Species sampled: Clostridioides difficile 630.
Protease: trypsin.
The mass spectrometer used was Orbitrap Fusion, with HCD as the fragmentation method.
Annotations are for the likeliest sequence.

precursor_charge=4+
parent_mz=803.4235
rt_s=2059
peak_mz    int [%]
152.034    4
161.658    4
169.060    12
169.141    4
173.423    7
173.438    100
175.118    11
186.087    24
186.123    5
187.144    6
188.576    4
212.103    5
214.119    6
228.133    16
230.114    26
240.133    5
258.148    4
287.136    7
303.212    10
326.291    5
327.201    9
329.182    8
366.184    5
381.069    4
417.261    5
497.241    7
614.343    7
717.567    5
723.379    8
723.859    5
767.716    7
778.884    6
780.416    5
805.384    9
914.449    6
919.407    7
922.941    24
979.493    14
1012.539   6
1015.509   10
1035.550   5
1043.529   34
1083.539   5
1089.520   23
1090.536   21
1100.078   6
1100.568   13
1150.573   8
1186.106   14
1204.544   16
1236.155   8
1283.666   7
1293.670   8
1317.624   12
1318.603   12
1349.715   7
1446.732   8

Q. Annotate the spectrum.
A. y1 +R (175.118), y2 +K (303.212), y3 +N (417.261), y7 (919.407), y9 +GL (1089.520), y10 +D (1204.544), y11 +L (1317.624), y12++ +K (723.379), y16++ (922.941), y17++ +L (979.493), y19++ +GA (1043.529), y20++ +L (1100.078), y21++ +T (1150.573), y22++ +A (1186.106), b2 +GQ (186.087), b3 +T (287.136), b10 (1012.539), y13-NH3++ (778.884), y16-NH3++ (914.449), y24-H2O++ (1283.666), b2-NH3 (169.060), b5-NH3 (497.241), internal NV-CO (186.123), internal QT-H2O (212.103), internal NV (214.119), internal QV (228.133), internal QT (230.114), internal VLN (327.201), internal TQV (329.182)

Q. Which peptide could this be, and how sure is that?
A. GQTQVLNVATLGALGDVQKLDGLDEEENKR
Estimated confidence: 0.99

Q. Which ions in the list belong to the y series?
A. y1, y2, y3, y7, y9, y10, y11, y12, y16, y17, y19, y20, y21 and y22.

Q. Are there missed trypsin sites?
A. The count is 2, after K19 and K29.

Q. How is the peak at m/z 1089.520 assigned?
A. For m/z 1089.520, the assignment is y9: the last 9 residues (GLDEEENKR), charge 1+.

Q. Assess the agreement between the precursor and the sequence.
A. +3.8 ppm, based on a calculated m/z of 803.4205.